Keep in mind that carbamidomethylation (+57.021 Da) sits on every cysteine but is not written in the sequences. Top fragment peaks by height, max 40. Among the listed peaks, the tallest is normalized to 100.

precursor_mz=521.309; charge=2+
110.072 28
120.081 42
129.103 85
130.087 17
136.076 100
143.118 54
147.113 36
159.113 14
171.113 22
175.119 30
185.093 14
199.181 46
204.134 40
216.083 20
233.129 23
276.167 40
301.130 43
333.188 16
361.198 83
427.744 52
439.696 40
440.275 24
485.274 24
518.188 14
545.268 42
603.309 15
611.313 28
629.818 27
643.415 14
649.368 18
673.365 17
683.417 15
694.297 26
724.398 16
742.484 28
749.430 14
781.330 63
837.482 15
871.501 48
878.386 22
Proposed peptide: RIPEDILGK selected as M+1
Confidence: likely
Neutral mass: 1040.603 Da (M+1 peak)
Peaks accounted for:
110.072 28 none
120.081 42 none
129.103 85 y1-H2O+
130.087 17 y1-NH3+
136.076 100 none
143.118 54 none
147.113 36 y1+
159.113 14 none
171.113 22 none
175.119 30 none
185.093 14 none
199.181 46 none
204.134 40 y2+
216.083 20 none
233.129 23 none
276.167 40 none
301.130 43 none
333.188 16 none
361.198 83 none
427.744 52 none
439.696 40 none
440.275 24 none
485.274 24 none
518.188 14 none
545.268 42 none
603.309 15 none
611.313 28 b5+
629.818 27 none
643.415 14 none
649.368 18 none
673.365 17 none
683.417 15 none
694.297 26 none
724.398 16 b6+
742.484 28 none
749.430 14 none
781.330 63 none
837.482 15 b7+
871.501 48 none
878.386 22 none

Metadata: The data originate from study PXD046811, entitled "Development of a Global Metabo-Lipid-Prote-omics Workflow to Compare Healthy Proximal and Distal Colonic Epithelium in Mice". The sample was sourced from Mus musculus. The sample: genotype: wild type; health: healthy. The peptides come from proteins digested with trypsin. Setup: Q Exactive HF-X, HCD.